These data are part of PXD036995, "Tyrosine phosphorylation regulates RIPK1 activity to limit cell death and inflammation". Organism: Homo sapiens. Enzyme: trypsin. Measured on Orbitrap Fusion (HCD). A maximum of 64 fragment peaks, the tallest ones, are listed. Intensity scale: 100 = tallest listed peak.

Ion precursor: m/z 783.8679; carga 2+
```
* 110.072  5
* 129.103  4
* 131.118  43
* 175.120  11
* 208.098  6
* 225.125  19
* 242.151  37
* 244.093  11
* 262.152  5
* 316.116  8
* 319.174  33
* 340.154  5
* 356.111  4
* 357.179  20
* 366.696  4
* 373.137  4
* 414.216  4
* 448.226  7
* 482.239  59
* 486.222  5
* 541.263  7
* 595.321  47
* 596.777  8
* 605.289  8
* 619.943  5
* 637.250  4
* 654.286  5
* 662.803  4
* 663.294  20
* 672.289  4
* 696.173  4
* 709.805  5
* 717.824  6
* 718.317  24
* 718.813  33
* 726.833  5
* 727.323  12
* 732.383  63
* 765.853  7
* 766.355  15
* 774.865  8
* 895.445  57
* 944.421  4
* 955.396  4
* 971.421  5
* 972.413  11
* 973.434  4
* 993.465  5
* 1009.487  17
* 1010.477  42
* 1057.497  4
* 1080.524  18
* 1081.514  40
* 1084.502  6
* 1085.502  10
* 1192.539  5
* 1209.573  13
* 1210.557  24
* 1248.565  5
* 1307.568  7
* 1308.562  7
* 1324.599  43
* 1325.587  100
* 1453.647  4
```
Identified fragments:
mz,ion
175.120,y_1
262.152,y_2
319.174,y_3
482.239,y_4
595.321,y_5
732.383,y_6
366.696,y_6(2+)
895.445,y_7
448.226,y_7(2+)
1010.477,y_8
1081.514,y_9
541.263,y_9(2+)
1210.557,y_10
1325.587,y_11
663.294,y_11(2+)
1453.647,y_12
727.323,y_12(2+)
242.151,b_2
357.179,b_3
486.222,b_4
672.289,b_6
972.413,b_8
1085.502,b_9
1248.565,b_10
1192.539,y_10-H2O
596.777,y_10-H2O(2+)
1307.568,y_11-H2O
1308.562,y_11-NH3
718.317,y_12-H2O(2+)
718.813,y_12-NH3(2+)
225.125,b_2-NH3
340.154,b_3-NH3
654.286,b_6-H2O
955.396,b_8-NH3
944.421,a_8
1057.497,a_9
774.865,precursor-H2O(2+)
244.093,QD internal
316.116,DEA internal
373.137,QDE internal
414.216,YHL internal
110.072,H immonium
Proposed peptide: LQDEAN(deam)YHLYGSR
Chance of being right: 99%
Molecular formula: C68H99N19O24 | Calculated monoisotopic mass: 1565.7110 Da | Precursor error: +6.5 ppm | Explained intensity: 78% | Bonds covered: 12 of 12 | Protein match: Receptor-interacting serine/threonine-protein kinase 1 (RIPK1, Q13546) | Residues: 378-390 | Organism: Homo sapiens | Order taken from the database: none